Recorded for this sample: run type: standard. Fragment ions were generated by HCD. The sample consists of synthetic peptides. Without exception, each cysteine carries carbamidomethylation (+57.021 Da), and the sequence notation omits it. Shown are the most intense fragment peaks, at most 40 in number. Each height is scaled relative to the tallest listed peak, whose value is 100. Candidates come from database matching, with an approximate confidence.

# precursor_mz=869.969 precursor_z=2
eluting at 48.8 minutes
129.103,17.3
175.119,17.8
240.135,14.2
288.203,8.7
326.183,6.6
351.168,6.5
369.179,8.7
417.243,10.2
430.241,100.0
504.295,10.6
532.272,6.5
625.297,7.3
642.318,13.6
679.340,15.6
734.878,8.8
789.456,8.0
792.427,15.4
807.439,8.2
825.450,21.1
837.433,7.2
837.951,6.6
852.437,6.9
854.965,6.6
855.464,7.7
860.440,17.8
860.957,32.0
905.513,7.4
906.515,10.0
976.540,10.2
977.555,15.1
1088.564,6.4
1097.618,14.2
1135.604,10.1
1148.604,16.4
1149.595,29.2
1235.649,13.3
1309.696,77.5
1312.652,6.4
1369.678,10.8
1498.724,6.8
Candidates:
1) FSLRFYVALPDSPAR, fairly confident
PTMs: none
Chemical formula: C82H123N21O21
Calculated monoisotopic mass: 1737.9202 Da
Bond coverage: 5 of 14
Observed mass: 1737.923 Da
Order not fixed by the main ion series: F1-R4, Y6-L9, P10-D11, S12-A14
Annotation:
129.103,17.3 none
175.119,17.8 y_1
240.135,14.2 none
288.203,8.7 none
326.183,6.6 y_3-NH3
351.168,6.5 none
369.179,8.7 none
417.243,10.2 none
430.241,100.0 y_4
504.295,10.6 b_4
532.272,6.5 none
625.297,7.3 y_6-NH3
642.318,13.6 y_6
679.340,15.6 none
734.878,8.8 none
789.456,8.0 none
792.427,15.4 none
807.439,8.2 none
825.450,21.1 none
837.433,7.2 none
837.951,6.6 none
852.437,6.9 none
854.965,6.6 none
855.464,7.7 none
860.440,17.8 none
860.957,32.0 parent-H2O^2
905.513,7.4 none
906.515,10.0 none
976.540,10.2 none
977.555,15.1 none
1088.564,6.4 y_10
1097.618,14.2 b_9
1135.604,10.1 none
1148.604,16.4 none
1149.595,29.2 none
1235.649,13.3 y_11
1309.696,77.5 b_11
1312.652,6.4 none
1369.678,10.8 none
1498.724,6.8 none